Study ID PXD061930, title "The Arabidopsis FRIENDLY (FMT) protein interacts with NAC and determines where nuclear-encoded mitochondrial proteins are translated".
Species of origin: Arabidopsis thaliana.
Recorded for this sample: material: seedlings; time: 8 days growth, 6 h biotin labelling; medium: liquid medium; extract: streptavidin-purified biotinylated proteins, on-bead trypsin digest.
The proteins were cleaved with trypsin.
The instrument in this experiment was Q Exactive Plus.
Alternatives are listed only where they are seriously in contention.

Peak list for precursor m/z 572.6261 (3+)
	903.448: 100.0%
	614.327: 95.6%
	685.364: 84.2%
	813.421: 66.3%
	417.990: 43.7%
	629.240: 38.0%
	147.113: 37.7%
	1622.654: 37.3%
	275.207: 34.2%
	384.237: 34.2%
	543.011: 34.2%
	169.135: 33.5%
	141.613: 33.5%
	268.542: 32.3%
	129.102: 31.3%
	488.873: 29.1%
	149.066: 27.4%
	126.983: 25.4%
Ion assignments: y1-H2O at 129.10 | y1 at 147.11 | y2 at 275.21 | b3 at 384.24 | b5 at 614.33 | int. PTDEAD at 629.24 | b6 at 685.36 | b7 at 813.42 | y8 at 903.45
Putative peptide: RQVTEAQPTDEADKK - good
Precursor mass error: +4.6 ppm
Share of listed intensity explained: 64%
Bonds covered: 6 of 14
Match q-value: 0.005
Observed mass: 1714.856 Da
Residues whose order the peaks leave open: R1-V3, T4-E5, P8-D13